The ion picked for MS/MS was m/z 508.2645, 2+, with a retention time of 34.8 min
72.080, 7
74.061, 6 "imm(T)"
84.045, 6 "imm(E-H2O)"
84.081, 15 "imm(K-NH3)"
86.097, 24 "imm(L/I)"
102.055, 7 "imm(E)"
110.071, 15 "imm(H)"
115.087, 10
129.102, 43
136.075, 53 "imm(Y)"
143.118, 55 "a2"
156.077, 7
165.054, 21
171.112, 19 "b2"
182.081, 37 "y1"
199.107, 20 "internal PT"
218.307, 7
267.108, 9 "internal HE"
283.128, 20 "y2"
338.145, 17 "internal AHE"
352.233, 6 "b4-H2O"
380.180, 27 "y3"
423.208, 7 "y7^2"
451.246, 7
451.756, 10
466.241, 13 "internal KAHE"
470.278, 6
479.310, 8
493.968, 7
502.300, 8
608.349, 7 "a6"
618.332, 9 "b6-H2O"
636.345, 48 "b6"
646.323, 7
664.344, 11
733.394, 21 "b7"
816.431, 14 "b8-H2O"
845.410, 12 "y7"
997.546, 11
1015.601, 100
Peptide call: GLKAHEPTY
Confidence: 98%
Modifications: none
Formula: C46H70N12O14
Monoisotopic mass: 1014.5134 Da
Precursor error: +1.0 ppm
Explained intensity: 63%
Backbone bonds with an ion: 4 of 8
Source protein: Filamin-A (FLNA, P21333)
Measured neutral mass: 1014.514 Da
Residues the ladder does not order: G1-L2, K3-E6

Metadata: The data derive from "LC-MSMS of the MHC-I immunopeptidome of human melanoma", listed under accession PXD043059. The sample derives from Homo sapiens. Experimental condition: extract: MHC class I immunoprecipitated peptides. The spectra come from peptides that were not subjected to protease digestion. Tandem mass spectra were obtained on orbitrap.